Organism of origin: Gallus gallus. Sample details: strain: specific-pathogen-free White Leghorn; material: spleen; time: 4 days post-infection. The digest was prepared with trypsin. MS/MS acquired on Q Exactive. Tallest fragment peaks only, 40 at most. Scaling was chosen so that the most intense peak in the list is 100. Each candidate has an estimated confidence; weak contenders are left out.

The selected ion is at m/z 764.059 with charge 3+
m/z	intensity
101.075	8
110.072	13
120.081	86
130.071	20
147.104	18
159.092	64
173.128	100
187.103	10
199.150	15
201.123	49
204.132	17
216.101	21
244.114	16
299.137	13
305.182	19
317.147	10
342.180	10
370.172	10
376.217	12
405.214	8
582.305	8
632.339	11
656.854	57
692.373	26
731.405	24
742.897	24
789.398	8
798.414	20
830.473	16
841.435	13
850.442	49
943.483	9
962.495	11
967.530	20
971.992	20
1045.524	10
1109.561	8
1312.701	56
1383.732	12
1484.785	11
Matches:
1) SLFGWSQTAPTFHVVQQATGK | 0.99
Formula: C105H156N28O30
Observed mass: 2289.155 Da
Assigned peaks:
110.07 → Imm-H
120.08 → Imm-F
159.09 → Imm-W
173.13 → a2
201.12 → b2
204.13 → y2
299.14 → int(SQT-H2O)
305.18 → y3
317.15 → int(SQT)
376.22 → y4
405.21 → b4
582.31 → int(PTFHV)
632.34 → y6
656.85 → y12++
692.37 → y13++
731.41 → y7
742.90 → y14++
798.41 → y15-NH3++
830.47 → y8
841.44 → y16-H2O++
850.44 → y16++
943.48 → y17++
967.53 → y9
971.99 → y18++
1045.52 → y19++
1312.70 → y12
1383.73 → y13
1484.79 → y14